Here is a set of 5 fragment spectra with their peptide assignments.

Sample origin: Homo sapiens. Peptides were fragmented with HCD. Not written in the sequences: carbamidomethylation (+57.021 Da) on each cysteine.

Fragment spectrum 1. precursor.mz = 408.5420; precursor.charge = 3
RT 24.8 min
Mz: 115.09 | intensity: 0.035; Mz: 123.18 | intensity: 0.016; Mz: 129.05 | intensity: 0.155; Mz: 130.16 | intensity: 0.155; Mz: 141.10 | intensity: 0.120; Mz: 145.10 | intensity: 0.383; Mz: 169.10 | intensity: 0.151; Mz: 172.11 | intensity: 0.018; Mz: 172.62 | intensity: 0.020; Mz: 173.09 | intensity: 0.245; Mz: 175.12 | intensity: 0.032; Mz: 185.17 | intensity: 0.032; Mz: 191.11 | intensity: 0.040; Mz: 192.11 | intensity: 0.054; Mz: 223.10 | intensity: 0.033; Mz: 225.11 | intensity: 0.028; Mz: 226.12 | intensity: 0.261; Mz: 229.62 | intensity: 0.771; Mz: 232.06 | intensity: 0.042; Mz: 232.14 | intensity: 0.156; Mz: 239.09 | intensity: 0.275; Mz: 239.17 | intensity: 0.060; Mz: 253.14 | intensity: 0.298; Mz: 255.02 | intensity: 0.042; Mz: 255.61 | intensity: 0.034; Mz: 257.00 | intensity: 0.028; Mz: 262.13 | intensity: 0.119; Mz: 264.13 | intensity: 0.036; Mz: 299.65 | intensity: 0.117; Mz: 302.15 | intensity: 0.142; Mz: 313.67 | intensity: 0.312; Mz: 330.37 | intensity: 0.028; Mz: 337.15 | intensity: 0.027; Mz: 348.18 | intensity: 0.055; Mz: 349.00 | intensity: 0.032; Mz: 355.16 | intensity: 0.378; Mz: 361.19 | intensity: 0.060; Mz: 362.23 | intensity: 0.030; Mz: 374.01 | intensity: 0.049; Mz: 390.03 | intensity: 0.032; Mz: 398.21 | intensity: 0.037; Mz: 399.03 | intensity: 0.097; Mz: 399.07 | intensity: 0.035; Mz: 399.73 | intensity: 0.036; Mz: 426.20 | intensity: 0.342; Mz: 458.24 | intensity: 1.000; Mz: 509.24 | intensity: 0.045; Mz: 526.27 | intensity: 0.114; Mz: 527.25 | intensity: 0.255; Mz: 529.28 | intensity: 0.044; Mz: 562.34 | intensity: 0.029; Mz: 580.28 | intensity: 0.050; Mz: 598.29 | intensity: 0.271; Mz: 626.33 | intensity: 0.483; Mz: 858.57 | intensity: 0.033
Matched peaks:
  175.12 y1 +R
  232.14 y2 +G
  361.19 y3 +E
  458.24 y4 +P
  229.62 y4++
  529.28 y5 +A
  626.33 y6 +P
  313.67 y6++
  526.27 y10++
  173.09 b2 +TA
  398.21 b4 +PQ
  527.25 b5 +E
  598.29 b6 +A
  509.24 b5-H2O
  580.28 b6-H2O
  145.10 a2
  141.10 int(AP-CO)
  169.10 int(AP)
  226.12 int(PQ)
  337.15 int(PQE-H2O)
  355.16 int(PQE)
  426.20 int(APQE)
Sequence: TAPQEAPAPEGR
ID confidence: 0.99
Modifications: none; Error: +8.1 ppm; From protein: Zinc finger protein 428 (ZNF428, Q96B54)

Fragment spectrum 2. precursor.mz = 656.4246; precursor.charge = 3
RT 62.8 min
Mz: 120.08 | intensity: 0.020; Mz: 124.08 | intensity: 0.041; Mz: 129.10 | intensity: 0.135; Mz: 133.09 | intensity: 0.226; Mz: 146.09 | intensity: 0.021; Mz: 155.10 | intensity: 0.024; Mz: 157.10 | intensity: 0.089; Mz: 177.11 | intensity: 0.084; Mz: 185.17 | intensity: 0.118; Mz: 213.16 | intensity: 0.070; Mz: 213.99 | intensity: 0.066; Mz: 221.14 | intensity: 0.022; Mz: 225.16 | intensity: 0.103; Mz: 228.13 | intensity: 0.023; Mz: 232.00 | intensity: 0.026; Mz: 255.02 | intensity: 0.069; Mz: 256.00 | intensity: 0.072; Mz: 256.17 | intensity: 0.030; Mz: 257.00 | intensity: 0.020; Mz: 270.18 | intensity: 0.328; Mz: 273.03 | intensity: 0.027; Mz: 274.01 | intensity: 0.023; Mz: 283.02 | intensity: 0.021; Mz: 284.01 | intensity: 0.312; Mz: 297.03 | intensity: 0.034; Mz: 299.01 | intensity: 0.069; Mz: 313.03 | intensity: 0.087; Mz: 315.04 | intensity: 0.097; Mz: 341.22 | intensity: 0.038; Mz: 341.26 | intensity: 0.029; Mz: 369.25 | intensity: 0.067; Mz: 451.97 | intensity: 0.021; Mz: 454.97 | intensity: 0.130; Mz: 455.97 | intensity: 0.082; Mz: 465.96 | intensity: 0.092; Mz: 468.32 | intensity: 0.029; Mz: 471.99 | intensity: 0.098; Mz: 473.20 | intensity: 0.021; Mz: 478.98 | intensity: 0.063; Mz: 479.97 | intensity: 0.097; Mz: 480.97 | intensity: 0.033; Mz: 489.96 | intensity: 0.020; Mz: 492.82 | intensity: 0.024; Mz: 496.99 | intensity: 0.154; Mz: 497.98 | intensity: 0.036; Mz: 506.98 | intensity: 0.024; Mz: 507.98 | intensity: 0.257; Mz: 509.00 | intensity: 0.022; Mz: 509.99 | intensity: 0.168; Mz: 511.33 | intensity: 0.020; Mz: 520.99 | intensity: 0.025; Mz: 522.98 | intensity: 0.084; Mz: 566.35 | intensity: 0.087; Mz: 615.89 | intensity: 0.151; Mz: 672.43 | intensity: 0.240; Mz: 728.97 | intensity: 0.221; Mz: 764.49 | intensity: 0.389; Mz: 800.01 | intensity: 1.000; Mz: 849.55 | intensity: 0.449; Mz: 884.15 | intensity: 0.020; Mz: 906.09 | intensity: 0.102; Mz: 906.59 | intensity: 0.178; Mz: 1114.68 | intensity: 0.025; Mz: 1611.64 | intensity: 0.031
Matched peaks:
  492.82 y9++
  566.35 y10++ +F
  615.89 y11++ +V
  672.43 y12++ +L
  728.97 y13++ +L
  764.49 y14++ +A
  800.01 y15++ +A
  849.55 y16++ +V
  906.09 y17++ +L
  157.10 b2 +GV
  270.18 b3 +L
  369.25 b4 +V
  511.33 b6 +AA
  1114.68 y10-NH3
  129.10 a2
  341.26 a4
  185.17 int(VL-CO)
  213.16 int(VL)
  256.17 int(AAL)
  120.08 imm(F)
  906.59 y17++ isotope
Sequence: GVLVAALLVFTVALLVRGR
ID confidence: 0.99
Modifications: none; Error: +3.3 ppm; From protein: Leucine-rich repeat and fibronectin type-III domain-containing protein 4 (LRFN4, Q6PJG9)

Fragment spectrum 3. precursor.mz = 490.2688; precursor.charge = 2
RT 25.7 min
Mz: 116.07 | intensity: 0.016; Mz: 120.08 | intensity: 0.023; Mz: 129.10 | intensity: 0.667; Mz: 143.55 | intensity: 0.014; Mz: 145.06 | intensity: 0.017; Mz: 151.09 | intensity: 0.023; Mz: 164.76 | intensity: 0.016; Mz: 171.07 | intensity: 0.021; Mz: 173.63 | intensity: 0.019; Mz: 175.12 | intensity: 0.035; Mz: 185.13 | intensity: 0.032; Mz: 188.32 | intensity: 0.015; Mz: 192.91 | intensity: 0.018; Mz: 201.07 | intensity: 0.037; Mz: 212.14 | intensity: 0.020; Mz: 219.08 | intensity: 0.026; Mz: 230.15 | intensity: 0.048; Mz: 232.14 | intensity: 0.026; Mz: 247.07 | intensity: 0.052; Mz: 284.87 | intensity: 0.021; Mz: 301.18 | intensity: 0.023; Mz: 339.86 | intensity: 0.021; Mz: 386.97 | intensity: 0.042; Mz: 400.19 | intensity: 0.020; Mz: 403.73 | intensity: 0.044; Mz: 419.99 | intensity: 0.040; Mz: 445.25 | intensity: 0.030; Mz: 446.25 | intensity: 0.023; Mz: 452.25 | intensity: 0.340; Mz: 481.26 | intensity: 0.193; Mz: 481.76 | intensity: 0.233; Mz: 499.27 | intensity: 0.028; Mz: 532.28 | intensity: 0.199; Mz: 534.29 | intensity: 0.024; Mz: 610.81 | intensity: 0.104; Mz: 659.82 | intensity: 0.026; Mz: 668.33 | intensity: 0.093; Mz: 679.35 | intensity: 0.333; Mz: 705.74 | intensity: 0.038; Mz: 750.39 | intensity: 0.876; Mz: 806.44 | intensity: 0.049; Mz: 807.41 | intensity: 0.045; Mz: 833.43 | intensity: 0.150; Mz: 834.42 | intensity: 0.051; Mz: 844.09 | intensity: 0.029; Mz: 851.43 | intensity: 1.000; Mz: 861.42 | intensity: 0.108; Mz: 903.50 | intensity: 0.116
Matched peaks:
  175.12 y1 +R
  232.14 y2 +G
  445.25 y4 +NV
  532.28 y5 +S
  679.35 y6 +F
  750.39 y7 +A
  851.43 y8 +T
  230.15 b2 +KT
  301.18 b3 +A
  833.43 y8-H2O
  212.14 b2-H2O
  481.26 precursor-H2O++
  481.76 precursor-NH3++
  120.08 imm(F)
Sequence: KTAFSNVGR
ID confidence: 0.99
Modifications: none; Error: -1.7 ppm; From protein: Translation initiation factor IF-3, mitochondrial (MTIF3, Q9H2K0)

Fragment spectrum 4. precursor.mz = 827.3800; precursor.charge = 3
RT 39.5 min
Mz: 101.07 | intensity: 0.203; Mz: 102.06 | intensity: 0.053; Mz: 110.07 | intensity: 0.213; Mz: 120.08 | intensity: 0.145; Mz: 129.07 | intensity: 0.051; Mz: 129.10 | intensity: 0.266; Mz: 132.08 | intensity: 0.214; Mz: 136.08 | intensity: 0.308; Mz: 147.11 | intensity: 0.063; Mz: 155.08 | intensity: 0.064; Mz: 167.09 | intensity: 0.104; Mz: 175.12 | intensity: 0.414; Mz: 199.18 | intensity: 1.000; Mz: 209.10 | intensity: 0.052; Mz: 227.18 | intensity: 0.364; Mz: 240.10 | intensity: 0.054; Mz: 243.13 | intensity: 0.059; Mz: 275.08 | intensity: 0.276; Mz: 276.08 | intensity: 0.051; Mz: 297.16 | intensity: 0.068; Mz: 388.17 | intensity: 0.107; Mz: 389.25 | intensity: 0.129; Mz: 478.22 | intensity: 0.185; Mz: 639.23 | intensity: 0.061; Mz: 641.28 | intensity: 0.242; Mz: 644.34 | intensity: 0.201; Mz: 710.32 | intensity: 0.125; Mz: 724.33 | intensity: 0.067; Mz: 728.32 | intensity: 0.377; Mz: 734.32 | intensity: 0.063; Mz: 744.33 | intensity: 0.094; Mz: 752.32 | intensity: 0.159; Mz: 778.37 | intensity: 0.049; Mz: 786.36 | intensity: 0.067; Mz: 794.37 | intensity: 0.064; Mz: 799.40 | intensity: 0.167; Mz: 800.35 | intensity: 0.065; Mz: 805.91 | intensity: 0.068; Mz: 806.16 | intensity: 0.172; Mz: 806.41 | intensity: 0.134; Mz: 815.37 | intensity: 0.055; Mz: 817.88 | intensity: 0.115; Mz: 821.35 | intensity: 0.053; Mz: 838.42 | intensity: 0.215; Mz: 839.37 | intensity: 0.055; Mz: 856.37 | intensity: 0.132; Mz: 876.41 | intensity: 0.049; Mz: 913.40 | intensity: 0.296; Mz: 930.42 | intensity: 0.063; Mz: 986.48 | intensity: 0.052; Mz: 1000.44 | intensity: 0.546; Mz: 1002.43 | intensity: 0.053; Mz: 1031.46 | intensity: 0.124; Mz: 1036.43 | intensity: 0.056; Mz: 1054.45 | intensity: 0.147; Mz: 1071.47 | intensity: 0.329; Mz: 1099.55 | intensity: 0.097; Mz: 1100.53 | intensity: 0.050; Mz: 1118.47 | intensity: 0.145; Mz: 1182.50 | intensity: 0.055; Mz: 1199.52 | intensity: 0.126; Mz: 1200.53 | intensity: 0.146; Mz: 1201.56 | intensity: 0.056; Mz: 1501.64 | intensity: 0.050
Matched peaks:
  478.22 y4
  641.28 y5 +Y
  728.32 y6 +S
  856.37 y7 +Q
  913.40 y8 +G
  1000.44 y9 +S
  1071.47 y10 +A
  1199.52 y11 +Q
  1501.64 y14 +SSQ
  227.18 b2 +LL
  876.41 b17++
  710.32 y6-H2O
  839.37 y7-NH3
  1054.45 y10-NH3
  1182.50 y11-NH3
  1118.47 y21-NH3++
  199.18 a2
  209.10 int(AH)
  243.13 int(LE)
  101.07 imm(Q)
  102.06 imm(E)
  110.07 imm(H)
  136.08 imm(Y)
  1200.53 y11 isotope
Sequence: LLEGEDAHLSSQQASGQSYSSRE picked at isotope +1
ID confidence: 0.90
Modifications: none; From protein: Keratin, type I cytoskeletal 16 (KRT16, P08779)

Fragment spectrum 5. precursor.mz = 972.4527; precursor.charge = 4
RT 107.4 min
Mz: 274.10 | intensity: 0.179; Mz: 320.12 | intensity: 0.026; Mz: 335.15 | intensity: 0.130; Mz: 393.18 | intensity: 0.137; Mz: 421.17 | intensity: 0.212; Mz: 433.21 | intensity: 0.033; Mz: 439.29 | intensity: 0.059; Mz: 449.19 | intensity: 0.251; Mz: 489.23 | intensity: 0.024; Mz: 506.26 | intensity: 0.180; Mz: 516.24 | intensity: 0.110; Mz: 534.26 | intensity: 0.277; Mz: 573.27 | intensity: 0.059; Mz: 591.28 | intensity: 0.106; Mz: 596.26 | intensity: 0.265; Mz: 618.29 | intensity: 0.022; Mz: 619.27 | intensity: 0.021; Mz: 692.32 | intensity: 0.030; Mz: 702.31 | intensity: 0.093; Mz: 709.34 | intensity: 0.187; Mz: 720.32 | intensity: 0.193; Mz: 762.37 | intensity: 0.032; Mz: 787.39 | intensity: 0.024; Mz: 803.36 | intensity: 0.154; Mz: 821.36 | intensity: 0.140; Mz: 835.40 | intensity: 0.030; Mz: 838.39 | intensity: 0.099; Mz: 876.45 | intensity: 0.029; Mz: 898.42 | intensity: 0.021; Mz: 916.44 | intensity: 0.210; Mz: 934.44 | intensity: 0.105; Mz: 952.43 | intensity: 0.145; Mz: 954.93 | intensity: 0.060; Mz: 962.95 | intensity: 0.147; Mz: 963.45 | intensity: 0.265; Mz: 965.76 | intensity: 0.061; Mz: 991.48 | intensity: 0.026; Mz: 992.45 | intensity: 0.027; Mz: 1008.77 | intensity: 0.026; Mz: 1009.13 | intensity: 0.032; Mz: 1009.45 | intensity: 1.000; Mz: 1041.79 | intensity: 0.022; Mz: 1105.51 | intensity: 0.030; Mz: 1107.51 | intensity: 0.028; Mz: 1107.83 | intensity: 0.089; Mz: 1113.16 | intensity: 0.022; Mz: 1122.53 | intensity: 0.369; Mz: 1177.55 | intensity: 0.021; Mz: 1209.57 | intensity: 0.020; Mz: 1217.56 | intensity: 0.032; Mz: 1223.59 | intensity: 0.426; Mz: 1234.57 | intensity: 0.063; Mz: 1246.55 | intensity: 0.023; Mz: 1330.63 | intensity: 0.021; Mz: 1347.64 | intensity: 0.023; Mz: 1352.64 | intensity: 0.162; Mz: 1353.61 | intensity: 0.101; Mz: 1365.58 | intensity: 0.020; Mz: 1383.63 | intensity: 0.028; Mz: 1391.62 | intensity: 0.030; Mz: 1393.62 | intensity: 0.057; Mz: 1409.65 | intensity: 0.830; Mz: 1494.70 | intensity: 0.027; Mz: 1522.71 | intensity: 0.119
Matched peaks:
  335.15 y2 +CR
  449.19 y3 +N
  596.26 y4 +F
  709.34 y5 +L
  838.39 y6 +E
  952.43 y7 +N
  1009.45 y8 +G
  1122.53 y9 +I
  1223.59 y10 +T
  1409.65 y12 +GE
  835.40 y14++ +FL
  692.32 y5-NH3
  821.36 y6-NH3
  1105.51 y9-NH3
  962.95 y17-H2O++
  274.10 int(TGD)
  320.12 int(GDF)
  421.17 int(TGDF)
  433.21 int(GDFL)
  963.45 y17-H2O++ isotope
Sequence: [Carbamyl]-M[Oxidation]NATHIAQGSQESCITRTGDFLGETIGNELFNCR
ID confidence: 0.90
Modifications: carbamylation on the N-terminus and oxidation on M1; Error: +9.0 ppm; From protein: Ubiquitin carboxyl-terminal hydrolase 34 (USP34, Q70CQ2)